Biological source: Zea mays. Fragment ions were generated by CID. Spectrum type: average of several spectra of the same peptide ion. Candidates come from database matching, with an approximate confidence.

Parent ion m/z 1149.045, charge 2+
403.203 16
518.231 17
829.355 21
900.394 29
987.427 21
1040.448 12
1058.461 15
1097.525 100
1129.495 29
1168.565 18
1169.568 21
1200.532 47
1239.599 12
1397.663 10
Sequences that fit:
1) VTNQDAEAASAAAPGPGATVDPMR | 90%
Elemental formula: C94H153N29O36S
Intensity explained: 100%
Bond coverage: 8 of 23
Assigned peaks: y11 1097.525, b13 1200.532, b9 900.394, b12 1129.495, b8 829.355, y12 M+1 1169.568, b10 987.427, y12 1168.565, y4 518.231, y3 403.203, b11 1058.461, b11-H2O 1040.448, y13 1239.599, y15 1397.663